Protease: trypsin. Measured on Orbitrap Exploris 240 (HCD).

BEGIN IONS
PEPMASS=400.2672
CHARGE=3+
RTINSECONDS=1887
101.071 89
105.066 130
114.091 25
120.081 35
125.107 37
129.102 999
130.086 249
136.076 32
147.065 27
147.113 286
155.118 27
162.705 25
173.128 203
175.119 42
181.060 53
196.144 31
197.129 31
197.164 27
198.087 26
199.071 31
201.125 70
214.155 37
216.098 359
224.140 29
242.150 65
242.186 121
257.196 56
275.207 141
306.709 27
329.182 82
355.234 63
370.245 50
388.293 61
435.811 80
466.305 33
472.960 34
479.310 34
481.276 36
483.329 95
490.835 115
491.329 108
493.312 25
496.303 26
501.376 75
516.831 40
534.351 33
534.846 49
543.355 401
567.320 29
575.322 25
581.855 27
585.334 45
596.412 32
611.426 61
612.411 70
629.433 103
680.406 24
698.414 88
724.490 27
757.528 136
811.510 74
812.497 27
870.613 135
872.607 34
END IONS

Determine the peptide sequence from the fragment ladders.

Taking the precursor at m/z 400.2672 with its charge of 3+, we get a neutral mass of 1197.780 Da.

y series, read from the C-terminus, beginning at water plus a proton (19.018):
y1 147.113: +128.095 = K
y2 275.207: +128.094 = K
y3 388.293: +113.086 = L/I
y4 501.376: +113.083 = L/I
y5 629.433: +128.057 = Q
y6 757.528: +128.095 = K
y7 870.613: +113.085 = L/I
How far from the last y ion to MH+? 328.17 = residues left unassigned

b ladder, starting at 1.007 for a proton, read from the N-terminus:
b2 201.125: +200.118 = a gap consistent with L/I + S, or T + V
b3 329.182: +128.057 = Q
b? 698.414: +369.232 = residues left unassigned
b? 811.510: +113.096 = L/I
Going from the last b ion to the whole peptide (MH+ minus water): 369.27 = residues left unassigned

These singly charged ions give only part of the sequence: (200.118 Da)QLKQLLKK. Any L could be I.

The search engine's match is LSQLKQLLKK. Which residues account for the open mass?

200.118 Da is LS, whose residues add up to 200.116.
Total: 1197.781 Da calculated, 1197.780 Da from the precursor.

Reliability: confident
Ions assigned: 147.113: y1 +K, 275.207: y2 +K, 388.293: y3 +L, 501.376: y4 +L, 629.433: y5 +Q, 757.528: y6 +K, 870.613: y7 +L, 435.811: y7++, 543.355: y9++ +SQ, 201.125: b2 +LS, 329.182: b3 +Q, 698.414: b6 +LKQ, 811.510: b7 +L, 129.102: y1-H2O, 130.086: y1-NH3, 257.196: y2-H2O, 612.411: y5-NH3, 306.709: y5-NH3++, 491.329: y8-NH3++, 534.351: y9-H2O++, 534.846: y9-NH3++, 680.406: b6-H2O, 173.128: a2, 198.087: internal-SQ-H2O, 214.155: internal-QL-CO, 216.098: internal-SQ, 242.150: internal-QL, 242.186: internal-LK, 355.234: internal-QLL, 370.245: internal-QLK, 483.329: internal-LKQL, 101.071: immonium Q